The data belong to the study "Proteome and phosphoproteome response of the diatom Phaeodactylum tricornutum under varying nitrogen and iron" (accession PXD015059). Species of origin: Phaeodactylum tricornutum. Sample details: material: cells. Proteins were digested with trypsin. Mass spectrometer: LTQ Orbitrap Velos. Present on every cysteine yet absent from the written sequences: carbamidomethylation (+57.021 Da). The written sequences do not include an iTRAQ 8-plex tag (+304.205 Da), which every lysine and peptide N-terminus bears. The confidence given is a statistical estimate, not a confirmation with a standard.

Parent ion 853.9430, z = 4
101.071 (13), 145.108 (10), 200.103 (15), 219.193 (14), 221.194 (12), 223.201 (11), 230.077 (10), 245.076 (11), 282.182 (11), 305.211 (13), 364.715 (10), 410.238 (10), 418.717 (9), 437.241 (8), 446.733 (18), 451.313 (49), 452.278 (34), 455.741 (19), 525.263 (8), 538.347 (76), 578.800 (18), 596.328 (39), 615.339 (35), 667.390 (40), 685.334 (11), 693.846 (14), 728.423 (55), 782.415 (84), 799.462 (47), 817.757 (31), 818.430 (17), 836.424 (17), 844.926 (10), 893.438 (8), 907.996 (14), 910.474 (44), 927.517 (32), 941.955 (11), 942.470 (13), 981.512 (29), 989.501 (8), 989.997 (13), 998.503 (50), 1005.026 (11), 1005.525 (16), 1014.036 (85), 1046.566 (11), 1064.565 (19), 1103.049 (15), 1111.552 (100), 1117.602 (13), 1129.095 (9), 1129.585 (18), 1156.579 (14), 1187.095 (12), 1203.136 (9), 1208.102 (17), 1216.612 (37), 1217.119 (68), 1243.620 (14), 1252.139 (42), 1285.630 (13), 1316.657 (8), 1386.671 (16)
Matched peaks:
y1 +K 451.31
y2 +S 538.35
y3 +E 667.39
y4 +D 782.42
y5 +Q 910.47
y5++ 455.74
y6 +A 981.51
y8++ +PL 596.33
y13++ 908.00
y15++ +PD 1014.04
y16++ +T 1064.57
y19++ +NDE 1243.62
b1 +F 452.28
b2 +Y 615.34
b3 +L 728.42
b4 +A 799.46
b5 +Q 927.52
b7 +ND 1156.58
b8 +E 1285.63
b9 +T 1386.67
b13++ 941.96
b14++ +I 998.50
b16++ +PE 1111.55
b18++ +PL 1216.61
b19++ +A 1252.14
y5-NH3 893.44
y5-H2O++ 446.73
y15-H2O++ 1005.03
y15-NH3++ 1005.53
b14-H2O++ 989.50
b14-NH3++ 990.00
b16-NH3++ 1103.05
b18-NH3++ 1208.10
internal AQ 200.10
internal ND 230.08
internal DE 245.08
internal PLA 282.18
internal PLAQ 410.24
internal IPEP 437.24
internal PLAQD 525.26
imm Q 101.07
tag ion 305.21
b18++ iso1 1217.12
Rank 1: FYLAQNDETPDQRIPEPLAQDESK
Certainty: 0.99
Mods: only the fixed ones
Share of listed intensity explained: 82%
Bond coverage: 18 of 23
Protein's organism: Phaeodactylum tricornutum
Neutral mass: 3411.743 Da
Order not fixed by the main ion series: N6-D7, P10-D11, Q12-R13, P15-E16, P17-L18